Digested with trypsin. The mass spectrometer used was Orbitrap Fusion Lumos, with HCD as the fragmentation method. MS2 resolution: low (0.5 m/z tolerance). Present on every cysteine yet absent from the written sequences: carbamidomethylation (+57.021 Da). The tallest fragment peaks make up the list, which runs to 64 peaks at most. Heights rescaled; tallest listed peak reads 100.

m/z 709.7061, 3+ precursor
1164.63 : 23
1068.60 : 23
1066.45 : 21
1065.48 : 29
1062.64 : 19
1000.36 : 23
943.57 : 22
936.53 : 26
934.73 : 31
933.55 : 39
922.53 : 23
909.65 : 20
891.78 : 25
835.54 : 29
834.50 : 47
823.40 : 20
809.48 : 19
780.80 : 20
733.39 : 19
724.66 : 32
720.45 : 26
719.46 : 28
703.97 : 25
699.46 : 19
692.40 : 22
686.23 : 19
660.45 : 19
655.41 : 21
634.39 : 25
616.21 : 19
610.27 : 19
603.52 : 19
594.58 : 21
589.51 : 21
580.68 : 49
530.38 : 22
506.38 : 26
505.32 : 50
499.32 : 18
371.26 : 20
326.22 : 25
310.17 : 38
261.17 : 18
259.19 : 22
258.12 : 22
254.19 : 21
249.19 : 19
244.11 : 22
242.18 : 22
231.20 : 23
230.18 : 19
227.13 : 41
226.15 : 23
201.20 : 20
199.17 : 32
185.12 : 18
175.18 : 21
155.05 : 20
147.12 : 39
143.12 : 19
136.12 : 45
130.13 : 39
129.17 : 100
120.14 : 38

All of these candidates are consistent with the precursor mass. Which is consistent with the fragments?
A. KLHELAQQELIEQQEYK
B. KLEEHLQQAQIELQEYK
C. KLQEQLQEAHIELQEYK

Answer: C

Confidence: almost certain, 99%
Identified fragments: 129.17: y1-H2O, 136.12: imm Y, 147.12: y1, 242.18: b2, 310.17: y2, 499.32: b4 or b8²⁺, 530.38: y8²⁺, 603.52: b10²⁺, 610.27: b5-NH3, 703.97: p-H2O³⁺, 724.66: b12²⁺, 780.80: b13²⁺, 809.48: y6, 909.65: b15²⁺, 922.53: y7, 943.57: y15²⁺, 1000.36: y16²⁺, 1068.60: b9